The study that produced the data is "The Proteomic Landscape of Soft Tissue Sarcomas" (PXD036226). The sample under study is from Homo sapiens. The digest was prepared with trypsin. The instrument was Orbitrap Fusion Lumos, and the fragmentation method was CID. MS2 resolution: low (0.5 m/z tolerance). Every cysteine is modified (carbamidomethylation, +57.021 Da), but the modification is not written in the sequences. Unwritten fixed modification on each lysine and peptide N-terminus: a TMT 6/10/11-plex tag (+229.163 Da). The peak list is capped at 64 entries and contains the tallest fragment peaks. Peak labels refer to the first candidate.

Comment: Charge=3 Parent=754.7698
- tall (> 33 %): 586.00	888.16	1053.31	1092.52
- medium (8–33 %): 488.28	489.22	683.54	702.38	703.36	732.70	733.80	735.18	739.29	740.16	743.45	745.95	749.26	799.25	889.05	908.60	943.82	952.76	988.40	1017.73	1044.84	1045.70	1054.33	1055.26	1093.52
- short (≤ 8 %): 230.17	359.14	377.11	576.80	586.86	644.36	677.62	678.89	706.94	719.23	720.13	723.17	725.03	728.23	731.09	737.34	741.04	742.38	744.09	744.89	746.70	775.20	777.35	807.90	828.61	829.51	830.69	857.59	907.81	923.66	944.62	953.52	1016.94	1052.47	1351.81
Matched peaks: -
Proposed peptide: no peptide assigned
Neutral mass: 2261.288 Da